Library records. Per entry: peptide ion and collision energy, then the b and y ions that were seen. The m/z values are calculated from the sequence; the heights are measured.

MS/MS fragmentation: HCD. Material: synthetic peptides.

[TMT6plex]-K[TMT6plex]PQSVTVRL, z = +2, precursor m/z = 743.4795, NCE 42
Peak: 288.20, Intensity: 0.120 (y2)
Peak: 387.27, Intensity: 0.090 (y3)
Peak: 450.29, Intensity: 0.530 (b4(2+))
Peak: 488.32, Intensity: 0.070 (y4)
Peak: 499.82, Intensity: 0.430 (b5(2+))
Peak: 550.35, Intensity: 0.590 (b6(2+))
Peak: 587.43, Intensity: 1.000 (b1)
Peak: 599.88, Intensity: 0.120 (b7(2+))
Peak: 674.42, Intensity: 0.060 (y6)
Peak: 677.93, Intensity: 0.130 (b8(2+))
Peak: 812.54, Intensity: 0.060 (b3)
Peak: 899.53, Intensity: 0.760 (y8)
Peak: 998.64, Intensity: 0.090 (b5)
Peak: 1099.69, Intensity: 0.060 (b6)

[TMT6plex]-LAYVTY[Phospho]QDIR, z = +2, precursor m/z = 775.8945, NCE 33
Peak: 175.12, Intensity: 0.170 (y1)
Peak: 288.20, Intensity: 1.000 (y2)
Peak: 343.25, Intensity: 0.200 (b1)
Peak: 403.23, Intensity: 0.020 (y3)
Peak: 414.29, Intensity: 0.180 (b2)
Peak: 531.29, Intensity: 0.010 (y4)
Peak: 577.35, Intensity: 0.150 (b3)
Peak: 676.42, Intensity: 0.120 (b4)
Peak: 774.32, Intensity: 0.010 (y5)
Peak: 777.47, Intensity: 0.070 (b5)
Peak: 875.37, Intensity: 0.040 (y6)
Peak: 974.43, Intensity: 0.040 (y7)
Peak: 1020.50, Intensity: 0.020 (b6)
Peak: 1137.50, Intensity: 0.040 (y8)
Peak: 1148.56, Intensity: 0.020 (b7)
Peak: 1208.53, Intensity: 0.070 (y9)
Peak: 1263.59, Intensity: 0.200 (b8)
Peak: 1376.67, Intensity: 0.030 (b9)

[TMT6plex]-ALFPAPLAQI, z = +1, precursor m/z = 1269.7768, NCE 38
Peak: 260.16, Intensity: 0.030 (y2)
Peak: 301.21, Intensity: 0.690 (b1)
Peak: 331.20, Intensity: 0.030 (y3)
Peak: 414.29, Intensity: 1.000 (b2)
Peak: 541.33, Intensity: 0.100 (y5)
Peak: 561.36, Intensity: 0.770 (b3)
Peak: 658.41, Intensity: 0.080 (b4)
Peak: 709.42, Intensity: 0.010 (y7)
Peak: 729.45, Intensity: 0.150 (b5)
Peak: 939.59, Intensity: 0.020 (b7)
Peak: 1010.62, Intensity: 0.010 (b8)

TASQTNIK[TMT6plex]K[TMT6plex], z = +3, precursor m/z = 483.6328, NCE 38
Peak: 173.09, Intensity: 0.270 (b2)
Peak: 367.27, Intensity: 0.350 (y2(2+))
Peak: 376.28, Intensity: 0.320 (y1)
Peak: 423.81, Intensity: 0.270 (y3(2+))
Peak: 480.83, Intensity: 0.430 (y4(2+))
Peak: 531.36, Intensity: 1.000 (y5(2+))
Peak: 595.39, Intensity: 0.150 (y6(2+))
Peak: 638.90, Intensity: 0.590 (y7(2+))

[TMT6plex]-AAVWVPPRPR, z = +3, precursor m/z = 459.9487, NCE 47
Peak: 175.12, Intensity: 0.160 (y1)
Peak: 263.17, Intensity: 0.060 (y4(2+))
Peak: 272.17, Intensity: 0.180 (y2)
Peak: 301.21, Intensity: 0.270 (b1)
Peak: 311.69, Intensity: 0.090 (y5(2+))
Peak: 372.24, Intensity: 1.000 (b2)
Peak: 471.31, Intensity: 0.790 (b3)
Peak: 525.33, Intensity: 0.090 (y4)
Peak: 622.38, Intensity: 0.150 (y5)
Peak: 657.39, Intensity: 0.100 (b4)
Peak: 721.45, Intensity: 0.020 (y6)
Peak: 907.53, Intensity: 0.010 (y7)

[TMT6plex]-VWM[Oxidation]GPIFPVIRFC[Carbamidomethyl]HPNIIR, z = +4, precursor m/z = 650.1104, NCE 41
Peak: 175.12, Intensity: 0.760 (y1)
Peak: 288.20, Intensity: 0.170 (y2)
Peak: 306.70, Intensity: 0.070 (y5(2+))
Peak: 329.24, Intensity: 0.890 (b1)
Peak: 375.22, Intensity: 0.020 (y6(2+))
Peak: 401.29, Intensity: 0.150 (y3)
Peak: 515.32, Intensity: 1.000 (b2)
Peak: 528.77, Intensity: 0.020 (y8(2+))
Peak: 606.82, Intensity: 0.020 (y9(2+))
Peak: 612.38, Intensity: 0.600 (y5)
Peak: 662.35, Intensity: 0.340 (b3)
Peak: 663.37, Intensity: 0.160 (y10(2+))
Peak: 712.90, Intensity: 0.070 (y11(2+))
Peak: 719.37, Intensity: 0.940 (b4)
Peak: 749.44, Intensity: 0.180 (y6)
Peak: 761.43, Intensity: 0.490 (y12(2+))
Peak: 834.96, Intensity: 0.190 (y13(2+))
Peak: 891.50, Intensity: 0.080 (y14(2+))
Peak: 909.47, Intensity: 0.130 (y7)
Peak: 929.51, Intensity: 0.080 (b6)
Peak: 940.03, Intensity: 0.030 (y15(2+))
Peak: 968.54, Intensity: 0.030 (y16(2+))
Peak: 1056.54, Intensity: 0.250 (y8)

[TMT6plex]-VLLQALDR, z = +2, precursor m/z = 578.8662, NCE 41
Peak: 175.12, Intensity: 1.000 (y1)
Peak: 329.24, Intensity: 0.470 (b1)
Peak: 403.23, Intensity: 0.050 (y3)
Peak: 442.32, Intensity: 0.540 (b2)
Peak: 474.27, Intensity: 0.070 (y4)
Peak: 555.41, Intensity: 0.600 (b3)
Peak: 602.33, Intensity: 0.070 (y5)
Peak: 683.47, Intensity: 0.520 (b4)
Peak: 715.41, Intensity: 0.200 (y6)
Peak: 754.50, Intensity: 0.360 (b5)
Peak: 828.49, Intensity: 0.410 (y7)
Peak: 867.59, Intensity: 0.060 (b6)

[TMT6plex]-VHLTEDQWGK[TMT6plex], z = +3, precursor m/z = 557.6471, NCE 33
Peak: 233.65, Intensity: 0.050 (b2(2+))
Peak: 290.19, Intensity: 0.060 (b3(2+))
Peak: 329.24, Intensity: 0.100 (b1)
Peak: 340.72, Intensity: 0.160 (b4(2+))
Peak: 376.28, Intensity: 0.350 (y1)
Peak: 405.24, Intensity: 0.120 (b5(2+))
Peak: 433.30, Intensity: 1.000 (y2)
Peak: 462.75, Intensity: 0.400 (b6(2+))
Peak: 466.30, Intensity: 0.380 (b2)
Peak: 526.78, Intensity: 0.220 (b7(2+))
Peak: 579.38, Intensity: 0.170 (b3)
Peak: 619.38, Intensity: 0.440 (y3)
Peak: 619.82, Intensity: 0.040 (b8(2+))
Peak: 680.43, Intensity: 0.040 (b4)
Peak: 747.44, Intensity: 0.100 (y4)
Peak: 809.47, Intensity: 0.040 (b5)
Peak: 862.46, Intensity: 0.080 (y5)
Peak: 924.50, Intensity: 0.130 (b6)
Peak: 991.50, Intensity: 0.030 (y6)
Peak: 1052.56, Intensity: 0.060 (b7)

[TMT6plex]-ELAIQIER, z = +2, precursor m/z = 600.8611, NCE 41
Peak: 175.12, Intensity: 0.710 (y1)
Peak: 304.16, Intensity: 0.080 (y2)
Peak: 359.21, Intensity: 0.350 (b1)
Peak: 417.25, Intensity: 0.050 (y3)
Peak: 472.30, Intensity: 0.320 (b2)
Peak: 543.33, Intensity: 1.000 (b3)
Peak: 545.30, Intensity: 0.070 (y4)
Peak: 656.42, Intensity: 0.590 (b4)
Peak: 658.39, Intensity: 0.070 (y5)
Peak: 729.43, Intensity: 0.140 (y6)
Peak: 784.48, Intensity: 0.470 (b5)
Peak: 842.51, Intensity: 0.260 (y7)
Peak: 897.56, Intensity: 0.060 (b6)